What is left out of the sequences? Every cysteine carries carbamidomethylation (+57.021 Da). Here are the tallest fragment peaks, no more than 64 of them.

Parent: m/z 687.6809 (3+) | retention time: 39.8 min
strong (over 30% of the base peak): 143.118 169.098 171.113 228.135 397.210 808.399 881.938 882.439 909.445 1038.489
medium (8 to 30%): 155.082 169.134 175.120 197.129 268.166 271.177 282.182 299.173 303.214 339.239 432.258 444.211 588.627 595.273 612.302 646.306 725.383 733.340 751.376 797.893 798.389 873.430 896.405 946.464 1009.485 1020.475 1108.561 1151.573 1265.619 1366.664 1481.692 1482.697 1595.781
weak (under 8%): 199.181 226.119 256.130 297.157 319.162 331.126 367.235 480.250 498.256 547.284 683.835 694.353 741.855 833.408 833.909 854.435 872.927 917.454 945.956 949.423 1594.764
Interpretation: AVGAPALDTNIETGGFDEKR
Estimated probability: 0.99
Mods: none
Calculated mass: 2060.0174 Da
Intensity explained: 79%
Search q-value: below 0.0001
Protein's organism: Gibberella zeae
Order not fixed by the main ion series: A1-V2
Fragment ions:
y1 175.120
y2 303.214
y3 432.258
y4 547.284
y5 694.353
y6 751.376
y7 808.399
y8 909.445
y9 1038.489
y10 1151.573
y11 1265.619
y12 1366.664
y12²⁺ 683.835
y13 1481.692
y14 1594.764
y14²⁺ 797.893
y15²⁺ 833.408
y16²⁺ 881.938
y17²⁺ 917.454
b2 171.113
b3 228.135
b4 299.173
y9-H2O 1020.475
y16-H2O²⁺ 872.927
y16-NH3²⁺ 873.430
a2 143.118
a4 271.177
internal-AP 169.098
internal-GAP 226.119
internal-PAL 282.182
internal-GAPA 297.157
internal-DTN 331.126
internal-PALD 397.210
internal-LDTN 444.211
internal-PALDT 498.256
internal-PALDTN 612.302
y14²⁺ iso1 798.389
y15²⁺ iso1 833.909
y16²⁺ iso1 882.439
y13 iso1 1482.697
y14 iso1 1595.781
Likely also present: GPLVIYSPETDGK/2 at m/z 688.36, with b2 155.082, b3 268.166, y3 319.162, b4 367.235, y6 646.306, y7 733.340, y8 896.405, y9 1009.485, y10 1108.561

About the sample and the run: Sample species: Fusarium graminearum. Enzymatic digestion was performed using trypsin. The data come from Q Exactive.